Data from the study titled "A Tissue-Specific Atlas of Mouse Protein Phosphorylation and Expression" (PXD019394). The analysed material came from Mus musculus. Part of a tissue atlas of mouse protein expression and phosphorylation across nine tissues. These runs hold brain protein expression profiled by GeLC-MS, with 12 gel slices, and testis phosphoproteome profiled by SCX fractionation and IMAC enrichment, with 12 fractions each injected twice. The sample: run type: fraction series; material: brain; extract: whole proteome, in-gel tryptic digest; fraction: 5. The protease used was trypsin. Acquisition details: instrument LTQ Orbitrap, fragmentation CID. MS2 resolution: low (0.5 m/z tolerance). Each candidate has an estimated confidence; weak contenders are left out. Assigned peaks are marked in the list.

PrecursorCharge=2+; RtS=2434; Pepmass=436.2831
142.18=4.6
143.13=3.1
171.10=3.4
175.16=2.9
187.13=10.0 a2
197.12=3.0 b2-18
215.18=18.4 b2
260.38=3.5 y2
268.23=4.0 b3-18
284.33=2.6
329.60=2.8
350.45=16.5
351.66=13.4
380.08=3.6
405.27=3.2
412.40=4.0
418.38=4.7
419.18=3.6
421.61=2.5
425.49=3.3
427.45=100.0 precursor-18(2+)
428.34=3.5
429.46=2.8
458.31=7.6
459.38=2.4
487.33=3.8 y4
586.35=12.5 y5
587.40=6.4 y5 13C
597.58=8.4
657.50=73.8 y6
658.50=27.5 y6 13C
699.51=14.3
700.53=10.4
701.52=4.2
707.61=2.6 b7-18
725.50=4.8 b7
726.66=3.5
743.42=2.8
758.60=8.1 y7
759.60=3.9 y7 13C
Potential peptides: {"LTAVQVLK": "99%"}
Formula: C40H74N10O11
Calculated monoisotopic mass: 870.5539 Da
Mass error: -2.5 ppm
Bonds covered: 6 of 7
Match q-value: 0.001
Residues the ladder does not order: Q5-V6